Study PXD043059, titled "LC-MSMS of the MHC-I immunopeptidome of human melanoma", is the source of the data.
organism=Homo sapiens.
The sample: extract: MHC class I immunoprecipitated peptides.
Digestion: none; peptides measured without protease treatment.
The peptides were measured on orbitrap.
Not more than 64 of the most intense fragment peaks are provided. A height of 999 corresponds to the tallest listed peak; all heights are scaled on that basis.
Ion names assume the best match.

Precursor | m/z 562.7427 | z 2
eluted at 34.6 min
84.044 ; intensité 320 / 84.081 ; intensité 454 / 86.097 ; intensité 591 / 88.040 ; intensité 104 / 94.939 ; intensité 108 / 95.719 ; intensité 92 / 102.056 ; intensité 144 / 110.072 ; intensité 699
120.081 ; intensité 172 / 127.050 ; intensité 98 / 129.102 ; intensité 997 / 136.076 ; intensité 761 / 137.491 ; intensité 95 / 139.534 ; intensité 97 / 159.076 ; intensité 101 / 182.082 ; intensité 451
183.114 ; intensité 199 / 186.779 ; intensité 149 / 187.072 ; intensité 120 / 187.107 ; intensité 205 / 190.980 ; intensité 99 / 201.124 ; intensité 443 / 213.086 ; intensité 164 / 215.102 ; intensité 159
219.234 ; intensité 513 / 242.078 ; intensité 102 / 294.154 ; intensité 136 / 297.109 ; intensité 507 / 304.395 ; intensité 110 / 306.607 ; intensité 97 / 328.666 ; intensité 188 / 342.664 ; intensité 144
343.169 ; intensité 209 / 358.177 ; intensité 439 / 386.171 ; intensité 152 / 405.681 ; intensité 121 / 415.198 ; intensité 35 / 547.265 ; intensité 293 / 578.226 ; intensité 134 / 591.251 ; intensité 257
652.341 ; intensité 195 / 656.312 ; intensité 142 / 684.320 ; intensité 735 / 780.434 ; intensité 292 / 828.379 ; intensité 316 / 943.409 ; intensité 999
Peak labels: a1 = 88.040; immonium H = 110.072; immonium F = 120.081; immonium Y = 136.076; a2 = 159.076; y1 = 182.082; b2 = 187.072; y2 = 297.109; b6^2 = 342.664; b3 = 343.169; b8-H2O^2 = 405.681; b5 = 547.265; y5 = 578.226; b6 = 684.320; b8 = 828.379; b9 = 943.409
Candidates:
- DARFGHGSDY - 99%
PTMs: none; Molecular formula: C48H65N15O17; Theoretical neutral mass: 1123.4683 Da; Precursor error: +2.3 ppm; Share of listed intensity explained: 45%; Bond coverage: 6 of 9; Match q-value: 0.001; Source protein: SAFB-like transcription modulator (SLTM, Q9NWH9); Taxon: Homo sapiens; Measured neutral mass: 1123.471 Da; Order taken from the database: D1-A2, F4-G5, G7-S8